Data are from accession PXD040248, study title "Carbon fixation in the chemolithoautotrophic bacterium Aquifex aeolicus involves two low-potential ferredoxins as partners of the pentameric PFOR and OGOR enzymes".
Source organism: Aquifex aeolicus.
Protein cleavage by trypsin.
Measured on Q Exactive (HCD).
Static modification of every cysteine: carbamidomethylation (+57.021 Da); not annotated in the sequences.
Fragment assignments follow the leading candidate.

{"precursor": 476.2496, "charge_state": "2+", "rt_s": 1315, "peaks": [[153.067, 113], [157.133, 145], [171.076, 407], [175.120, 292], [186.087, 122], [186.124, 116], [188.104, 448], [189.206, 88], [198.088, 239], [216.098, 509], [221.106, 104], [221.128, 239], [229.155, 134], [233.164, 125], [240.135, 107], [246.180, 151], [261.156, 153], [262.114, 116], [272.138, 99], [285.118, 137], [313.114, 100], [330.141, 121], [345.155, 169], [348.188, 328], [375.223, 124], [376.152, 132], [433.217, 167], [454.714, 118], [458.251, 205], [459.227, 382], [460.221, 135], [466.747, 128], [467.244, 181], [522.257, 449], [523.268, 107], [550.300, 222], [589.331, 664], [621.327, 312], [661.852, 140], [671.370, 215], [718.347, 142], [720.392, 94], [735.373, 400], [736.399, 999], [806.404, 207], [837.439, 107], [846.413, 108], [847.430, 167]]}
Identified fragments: 261.16 y2 | 348.19 y3 | 589.33 y5 | 736.40 y6 | 216.10 b2 | 198.09 b2-H2O | 345.16 b3-H2O | 459.23 b4-NH3 | 188.10 a2 | 467.24 parent-H2O++ | 330.14 int. QSN
Potential peptides:
#1 NTFIQSNK - 0.99
Chemical formula: C41H66N12O14
Theoretical neutral mass: 950.4821 Da
Precursor error: +2.6 ppm
Intensity explained: 40%
Bond coverage: 4 of 7
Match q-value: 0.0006
Protein: Methylenetetrahydrofolate--tRNA-(uracil-5-)-methyltransferase TrmFO (trmFO, O66913)
Residues: 313-320
Protein's organism: Aquifex aeolicus
Order taken from the database: N1-T2, I4-Q5, N7-K8